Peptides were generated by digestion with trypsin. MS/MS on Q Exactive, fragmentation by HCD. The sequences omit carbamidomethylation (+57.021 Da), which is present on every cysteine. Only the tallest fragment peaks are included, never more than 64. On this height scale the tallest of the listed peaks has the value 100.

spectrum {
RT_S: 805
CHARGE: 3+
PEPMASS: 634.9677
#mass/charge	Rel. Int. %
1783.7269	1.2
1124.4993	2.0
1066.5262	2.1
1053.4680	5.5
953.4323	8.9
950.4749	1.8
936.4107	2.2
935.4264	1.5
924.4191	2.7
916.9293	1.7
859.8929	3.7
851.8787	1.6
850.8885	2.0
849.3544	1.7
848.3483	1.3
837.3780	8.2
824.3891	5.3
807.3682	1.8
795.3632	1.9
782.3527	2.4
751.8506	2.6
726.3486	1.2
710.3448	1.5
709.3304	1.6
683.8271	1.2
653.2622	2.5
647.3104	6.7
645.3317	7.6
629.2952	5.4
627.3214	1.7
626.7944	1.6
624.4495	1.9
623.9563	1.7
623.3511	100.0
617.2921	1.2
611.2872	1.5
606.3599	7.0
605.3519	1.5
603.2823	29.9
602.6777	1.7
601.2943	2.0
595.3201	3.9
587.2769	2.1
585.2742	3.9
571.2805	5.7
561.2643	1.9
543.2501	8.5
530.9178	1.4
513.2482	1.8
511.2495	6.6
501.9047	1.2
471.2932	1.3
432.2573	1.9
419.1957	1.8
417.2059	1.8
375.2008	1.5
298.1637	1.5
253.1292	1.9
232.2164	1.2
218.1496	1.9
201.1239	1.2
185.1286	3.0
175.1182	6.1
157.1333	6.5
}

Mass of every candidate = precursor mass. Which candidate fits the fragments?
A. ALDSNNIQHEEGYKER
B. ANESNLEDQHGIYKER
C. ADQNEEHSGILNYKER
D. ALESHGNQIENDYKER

Candidate D.

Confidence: firm, 99%
Assigned peaks:
mz,ion
175.1182,y1
432.2573,y3
595.3201,y4
298.1637,y4^2
710.3448,y5
824.3891,y6
953.4323,y7
1066.5262,y8
751.8506,y12^2
795.3632,y13^2
859.8929,y14^2
611.2872,y15^3
185.1286,b2
709.3304,b7
837.3780,b8
419.1957,b8^2
950.4749,b9
807.3682,y6-NH3
935.4264,y7-H2O
936.4107,y7-NH3
850.8885,y14-H2O^2
157.1333,a2
629.2952,precursor-NH3^3